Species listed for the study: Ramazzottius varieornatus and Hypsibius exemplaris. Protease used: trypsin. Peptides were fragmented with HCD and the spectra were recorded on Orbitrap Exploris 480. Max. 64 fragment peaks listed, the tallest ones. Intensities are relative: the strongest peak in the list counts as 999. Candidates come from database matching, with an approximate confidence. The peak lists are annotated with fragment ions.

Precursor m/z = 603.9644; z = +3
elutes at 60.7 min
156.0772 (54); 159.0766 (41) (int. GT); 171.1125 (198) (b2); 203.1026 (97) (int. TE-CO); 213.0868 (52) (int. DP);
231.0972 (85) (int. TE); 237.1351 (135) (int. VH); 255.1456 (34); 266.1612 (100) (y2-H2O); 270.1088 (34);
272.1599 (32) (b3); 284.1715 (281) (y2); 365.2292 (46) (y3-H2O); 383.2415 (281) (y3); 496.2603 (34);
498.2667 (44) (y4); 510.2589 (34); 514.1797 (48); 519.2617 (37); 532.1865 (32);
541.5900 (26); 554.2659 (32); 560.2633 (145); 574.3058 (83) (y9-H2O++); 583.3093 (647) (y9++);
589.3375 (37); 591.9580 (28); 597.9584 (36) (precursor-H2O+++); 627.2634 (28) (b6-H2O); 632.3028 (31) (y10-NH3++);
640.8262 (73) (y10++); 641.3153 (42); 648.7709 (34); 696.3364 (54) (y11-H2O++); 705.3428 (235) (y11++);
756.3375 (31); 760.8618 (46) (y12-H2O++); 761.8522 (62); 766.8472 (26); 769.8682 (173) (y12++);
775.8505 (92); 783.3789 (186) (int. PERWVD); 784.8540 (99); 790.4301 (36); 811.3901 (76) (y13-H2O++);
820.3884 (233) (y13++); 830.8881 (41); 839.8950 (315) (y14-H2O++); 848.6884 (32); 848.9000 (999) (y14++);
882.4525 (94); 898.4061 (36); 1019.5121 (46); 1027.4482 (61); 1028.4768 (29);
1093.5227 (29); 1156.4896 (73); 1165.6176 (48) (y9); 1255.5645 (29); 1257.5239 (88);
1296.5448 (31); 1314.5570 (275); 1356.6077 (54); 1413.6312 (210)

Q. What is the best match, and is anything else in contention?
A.
  IGTEEDPERWVDVHK: 99%

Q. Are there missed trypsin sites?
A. 1 in total, after R9.